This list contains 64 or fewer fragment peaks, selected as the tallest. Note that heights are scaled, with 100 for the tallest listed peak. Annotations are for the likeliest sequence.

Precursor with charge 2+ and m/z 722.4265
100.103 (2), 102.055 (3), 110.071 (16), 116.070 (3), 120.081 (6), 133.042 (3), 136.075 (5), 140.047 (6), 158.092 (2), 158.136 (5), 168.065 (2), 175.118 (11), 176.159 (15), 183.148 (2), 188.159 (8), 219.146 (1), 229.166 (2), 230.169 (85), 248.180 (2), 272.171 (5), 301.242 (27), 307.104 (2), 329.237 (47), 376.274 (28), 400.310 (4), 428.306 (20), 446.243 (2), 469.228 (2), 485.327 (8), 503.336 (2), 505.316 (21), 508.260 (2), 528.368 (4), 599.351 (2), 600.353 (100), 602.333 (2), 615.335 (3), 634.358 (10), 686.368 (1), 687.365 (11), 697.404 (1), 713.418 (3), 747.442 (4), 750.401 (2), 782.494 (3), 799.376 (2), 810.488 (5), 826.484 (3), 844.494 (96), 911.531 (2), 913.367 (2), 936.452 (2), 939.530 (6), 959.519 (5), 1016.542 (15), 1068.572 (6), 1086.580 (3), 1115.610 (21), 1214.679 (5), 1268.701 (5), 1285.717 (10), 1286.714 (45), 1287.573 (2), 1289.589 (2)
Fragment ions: y(1) +K(tmt) 376.274, y(2) +E 505.316, y(3) +E 634.358, y(4) +L 747.442, y(5) +P 844.494, y(6) +D 959.519, y(7) +G 1016.542, y(8) +V 1115.610, b(1) +(tmt)-V 329.237, b(2) +V 428.306, b(3) +G 485.327, b(4) +D 600.353, b(5) +P 697.404, b(6) +L 810.488, b(7) +E 939.530, b(8) +E 1068.572, y(5)-H2O 826.484, a(1) 301.242, a(2) 400.310, a(6) 782.494, a(7) 911.531, parent-H2O 2+ 713.418, int. PLEE 469.228, Imm-E 102.055, intact tag 230.169
Matches:
1. (tmt)-VVGDPLEEK(tmt)	0.99
Elemental formula: C59[13C]8H112N12[15N]2O20 | Precursor error: -0.1 ppm | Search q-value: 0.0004 | Protein's organism: Nematostella vectensis

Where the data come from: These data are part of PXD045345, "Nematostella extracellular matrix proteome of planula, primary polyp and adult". The sample was sourced from Nematostella vectensis. Experimental condition: material: decellularized mesoglea (extracellular matrix). Digestion enzyme: trypsin. The instrument in this experiment was Q Exactive.